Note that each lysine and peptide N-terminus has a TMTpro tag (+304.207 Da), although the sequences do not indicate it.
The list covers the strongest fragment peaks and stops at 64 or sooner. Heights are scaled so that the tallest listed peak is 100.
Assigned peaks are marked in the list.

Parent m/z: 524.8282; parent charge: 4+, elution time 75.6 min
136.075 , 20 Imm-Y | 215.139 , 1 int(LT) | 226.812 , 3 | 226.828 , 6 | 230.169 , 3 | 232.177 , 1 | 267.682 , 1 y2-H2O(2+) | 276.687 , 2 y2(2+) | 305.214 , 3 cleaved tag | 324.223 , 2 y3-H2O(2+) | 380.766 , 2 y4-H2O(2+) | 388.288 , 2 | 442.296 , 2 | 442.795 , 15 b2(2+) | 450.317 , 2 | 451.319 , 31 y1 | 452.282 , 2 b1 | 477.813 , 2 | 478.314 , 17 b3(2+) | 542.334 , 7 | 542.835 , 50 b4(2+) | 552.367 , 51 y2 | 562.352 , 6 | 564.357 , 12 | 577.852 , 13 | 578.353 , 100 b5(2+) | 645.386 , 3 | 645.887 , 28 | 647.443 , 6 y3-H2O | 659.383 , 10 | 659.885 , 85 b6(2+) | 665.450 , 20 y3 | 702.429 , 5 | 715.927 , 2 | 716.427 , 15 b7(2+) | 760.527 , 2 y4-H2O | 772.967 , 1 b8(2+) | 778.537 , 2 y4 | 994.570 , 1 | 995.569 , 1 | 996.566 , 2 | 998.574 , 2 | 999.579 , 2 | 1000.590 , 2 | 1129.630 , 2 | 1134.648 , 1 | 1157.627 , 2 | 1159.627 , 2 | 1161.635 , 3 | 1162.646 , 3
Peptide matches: {"FKAEAYILTK": "confident"}
Chemical formula: C81[13C]21H165N15[15N]6O24; Calculated mass: 2095.2863 Da; Precursor error: -1.2 ppm; Bonds covered: 9 of 9; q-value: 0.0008; Source protein: Elongation factor Tu (tuf, Q6MJ00); Position in protein: 307-316; Taxon: Bdellovibrio bacteriovorus; Observed mass: 2095.284 Da; Order not fixed by the main ion series: none

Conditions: Sample species: Bdellovibrio bacteriovorus HD100. The proteins were cleaved with trypsin. The mass spectrometer used for acquisition was Orbitrap Fusion Lumos.